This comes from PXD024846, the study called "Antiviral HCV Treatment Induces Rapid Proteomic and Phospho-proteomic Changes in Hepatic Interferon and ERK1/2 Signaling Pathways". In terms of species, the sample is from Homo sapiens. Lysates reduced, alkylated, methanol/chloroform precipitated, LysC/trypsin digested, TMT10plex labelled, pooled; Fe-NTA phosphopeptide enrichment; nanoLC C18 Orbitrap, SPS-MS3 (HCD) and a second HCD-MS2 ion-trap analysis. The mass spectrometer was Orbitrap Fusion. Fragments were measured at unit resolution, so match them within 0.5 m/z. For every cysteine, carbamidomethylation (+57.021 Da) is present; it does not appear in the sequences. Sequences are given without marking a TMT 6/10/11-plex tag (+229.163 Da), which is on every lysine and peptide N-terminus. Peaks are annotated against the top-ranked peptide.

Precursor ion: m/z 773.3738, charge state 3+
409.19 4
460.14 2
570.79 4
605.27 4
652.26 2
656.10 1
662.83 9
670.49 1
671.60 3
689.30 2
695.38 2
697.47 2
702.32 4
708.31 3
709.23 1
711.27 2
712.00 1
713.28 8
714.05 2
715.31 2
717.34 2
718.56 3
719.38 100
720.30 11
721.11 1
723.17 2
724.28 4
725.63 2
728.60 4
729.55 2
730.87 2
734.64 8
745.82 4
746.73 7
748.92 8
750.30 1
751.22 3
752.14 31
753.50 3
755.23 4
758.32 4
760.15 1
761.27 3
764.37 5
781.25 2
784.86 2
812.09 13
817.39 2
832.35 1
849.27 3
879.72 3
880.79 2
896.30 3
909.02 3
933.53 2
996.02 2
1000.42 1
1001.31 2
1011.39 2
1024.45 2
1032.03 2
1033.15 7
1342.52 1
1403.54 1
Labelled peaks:
* 896.30 = y5
* 751.22 = y10++
* 409.19 = b3++ +TEK
* 570.79 = b6++ +PPE
* 764.37 = y4-NH3
* 702.32 = y10-H3PO4++
* 662.83 = b8-H3PO4++
* 849.27 = b11-H3PO4++
Possible sequences:
1. TEKPPES(+79.97)DDEEM(+15.99)K (99%)
PTMs: phosphorylation on S7 and oxidation on M12
Mass error: -0.4 ppm
Bond coverage: 3 of 12
Precursor neutral mass: 2317.100 Da